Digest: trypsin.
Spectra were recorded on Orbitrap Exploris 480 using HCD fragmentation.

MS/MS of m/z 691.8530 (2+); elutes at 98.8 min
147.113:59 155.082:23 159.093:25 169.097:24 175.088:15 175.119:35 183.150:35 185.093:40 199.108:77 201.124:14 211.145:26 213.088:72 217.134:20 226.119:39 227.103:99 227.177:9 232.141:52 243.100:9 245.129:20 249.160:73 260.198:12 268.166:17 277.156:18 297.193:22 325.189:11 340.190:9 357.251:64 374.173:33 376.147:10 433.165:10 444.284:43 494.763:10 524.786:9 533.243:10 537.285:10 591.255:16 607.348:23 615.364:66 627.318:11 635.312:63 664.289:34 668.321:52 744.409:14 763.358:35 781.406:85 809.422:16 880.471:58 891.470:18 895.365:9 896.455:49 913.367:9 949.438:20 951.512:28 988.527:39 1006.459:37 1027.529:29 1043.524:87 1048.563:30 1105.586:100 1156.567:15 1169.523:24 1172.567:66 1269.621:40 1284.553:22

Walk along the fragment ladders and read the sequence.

Charge 2+ and m/z 691.8530 put the neutral mass of the precursor at 1381.691 Da.

Take water plus a proton (19.018) as the start and read the y series from the C-terminus:
y1 147.113: +128.095 = K
y2 260.198: +113.085 = L/I
y3 357.251: +97.053 = P
y4 444.284: +87.033 = S
y5 607.348: +163.064 = Y
y 809.422: +202.074 = perhaps A + M, or D + S (order unknown)
y 896.455: +87.033 = S
y 1043.524: +147.069 = F
y 1172.567: +129.043 = E
y 1269.621: +97.054 = P
Beyond the last y ion, up to the whole peptide (MH+): 113.08 = L/I

We read the b series from the N-terminus, starting from a proton (1.007):
b2 211.145: +210.138 = perhaps L/I + P (order unknown)
b3 340.190: +129.045 = E

Combined: LPEFS<202.074>YSPLK. These steps give only the mass of each gap. Leu and Ile weigh the same, so both are written L.

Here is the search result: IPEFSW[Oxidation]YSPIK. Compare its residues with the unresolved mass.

- W[Oxidation]: calculated 202.074, observed 202.074
The peptide's calculated mass is 1381.692 Da.

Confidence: 0.90
Annotation: 147.113 (y1) | 260.198 (y2) | 357.251 (y3) | 444.284 (y4) | 607.348 (y5) | 809.422 (y6) | 896.455 (y7) | 1043.524 (y8) | 1172.567 (y9) | 1269.621 (y10) | 635.312 (y10^2+) | 211.145 (b2) | 340.190 (b3) | 183.150 (a2) | 374.173 (int PEF) | 159.093 (immonium W)